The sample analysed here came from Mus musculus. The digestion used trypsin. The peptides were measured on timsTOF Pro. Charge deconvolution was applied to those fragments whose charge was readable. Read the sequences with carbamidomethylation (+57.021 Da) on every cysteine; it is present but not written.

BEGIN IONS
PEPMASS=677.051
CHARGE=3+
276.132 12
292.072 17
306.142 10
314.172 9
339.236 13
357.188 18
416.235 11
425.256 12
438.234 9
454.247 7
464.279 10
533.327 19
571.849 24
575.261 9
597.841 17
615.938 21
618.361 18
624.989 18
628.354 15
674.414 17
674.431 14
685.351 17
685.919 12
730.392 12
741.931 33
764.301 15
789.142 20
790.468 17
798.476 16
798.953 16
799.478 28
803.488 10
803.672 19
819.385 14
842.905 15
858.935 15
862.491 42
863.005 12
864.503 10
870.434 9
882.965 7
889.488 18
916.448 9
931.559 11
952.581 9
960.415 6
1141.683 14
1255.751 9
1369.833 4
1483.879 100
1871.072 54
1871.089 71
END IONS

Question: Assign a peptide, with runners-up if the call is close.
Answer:
1. SAFQINLNPLKEPLGFIK: confident

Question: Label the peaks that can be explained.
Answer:
m/z 306.142: b3+
m/z 464.279: y4+
m/z 674.431: y6+
m/z 741.931: y13++
m/z 798.476: y14++
m/z 870.434: b8-H2O+
m/z 931.559: y8+
m/z 1141.683: y10+
m/z 1255.751: y11+
m/z 1871.072: y16+